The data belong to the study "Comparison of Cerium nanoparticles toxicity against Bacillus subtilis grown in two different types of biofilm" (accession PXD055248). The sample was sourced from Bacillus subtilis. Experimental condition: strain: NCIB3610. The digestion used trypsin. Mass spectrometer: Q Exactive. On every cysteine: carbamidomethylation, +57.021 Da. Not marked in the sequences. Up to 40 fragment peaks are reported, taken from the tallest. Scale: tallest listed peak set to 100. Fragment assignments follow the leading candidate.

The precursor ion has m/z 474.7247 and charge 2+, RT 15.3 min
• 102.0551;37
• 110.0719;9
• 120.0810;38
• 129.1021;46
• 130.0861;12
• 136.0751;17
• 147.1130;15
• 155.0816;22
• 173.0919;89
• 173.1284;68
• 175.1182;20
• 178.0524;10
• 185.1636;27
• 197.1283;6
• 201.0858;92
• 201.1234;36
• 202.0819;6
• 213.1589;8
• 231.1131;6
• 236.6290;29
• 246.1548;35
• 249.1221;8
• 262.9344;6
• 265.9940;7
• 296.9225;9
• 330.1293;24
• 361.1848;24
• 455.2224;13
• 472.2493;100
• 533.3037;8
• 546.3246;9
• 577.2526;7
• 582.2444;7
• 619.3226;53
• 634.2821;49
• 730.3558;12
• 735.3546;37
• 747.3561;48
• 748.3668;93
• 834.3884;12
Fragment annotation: y1 +R = 175.1182, y2 +A = 246.1548, y4 +PE = 472.2493, y4²⁺ = 236.6290, y5 +F = 619.3226, y6 +E = 748.3668, b2 +AE = 201.0858, b3 +E = 330.1293, y4-NH3 = 455.2224, y6-H2O = 730.3558, a2 = 173.0919, imm E = 102.0551, imm F = 120.0810
Candidates: {"AEEFPEAR": "confident"}
Precursor mass error: -0.0 ppm
Bonds covered: 5 of 7
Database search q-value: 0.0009
Source protein: Probable chaperone CsaA (csaA, P37584)
Species: Bacillus subtilis